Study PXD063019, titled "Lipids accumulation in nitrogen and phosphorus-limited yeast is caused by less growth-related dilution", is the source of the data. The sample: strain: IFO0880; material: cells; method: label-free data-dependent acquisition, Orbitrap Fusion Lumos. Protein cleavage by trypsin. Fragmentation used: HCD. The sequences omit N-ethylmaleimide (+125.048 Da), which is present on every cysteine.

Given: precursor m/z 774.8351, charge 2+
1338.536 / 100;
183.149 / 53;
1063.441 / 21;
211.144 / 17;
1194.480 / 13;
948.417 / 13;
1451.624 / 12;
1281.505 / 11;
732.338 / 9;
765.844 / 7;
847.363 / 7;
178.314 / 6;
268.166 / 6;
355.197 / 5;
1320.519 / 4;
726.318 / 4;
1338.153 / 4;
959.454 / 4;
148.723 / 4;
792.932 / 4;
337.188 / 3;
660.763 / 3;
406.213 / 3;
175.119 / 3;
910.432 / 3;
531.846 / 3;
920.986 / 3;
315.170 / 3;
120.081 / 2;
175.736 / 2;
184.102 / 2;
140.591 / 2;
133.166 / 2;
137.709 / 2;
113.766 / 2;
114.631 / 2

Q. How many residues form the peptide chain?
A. The peptide is 13 residues long.

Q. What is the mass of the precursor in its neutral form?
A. (m/z − 1.00728) × 2 = 1547.656 Da.

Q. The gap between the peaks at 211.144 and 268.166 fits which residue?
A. The step is 57.022; glycine (G) has residue mass 57.021 and matches it.

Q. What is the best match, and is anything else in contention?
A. PIGSMDTDCLSER
Match probability: 0.99
Alternatives: none in contention

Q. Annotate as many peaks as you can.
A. y1 175.119 | a2 183.149 | b2 211.144 | b3 268.166 | b4-18 337.188 | b4 355.197 | y11-18^2 660.763 | y12^2 726.318 | y5 732.338 | precursor-18^2 765.844 | y6 847.363 | y7 948.417 | y8 1063.441 | y9 1194.480 | y10 1281.505 | y11-18 1320.519 | y11 1338.536 | y12 1451.624

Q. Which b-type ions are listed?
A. b2, b3 and b4.

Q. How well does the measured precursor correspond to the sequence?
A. Calc. m/z 774.8371, error -2.5 ppm.

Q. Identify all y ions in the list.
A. y1, y5, y6, y7, y8, y9, y10, y11 and y12.

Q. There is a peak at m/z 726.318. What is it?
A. It is y12^2 at m/z 726.318: the last 12 residues (IGSMDTDCLSER), charge 2+.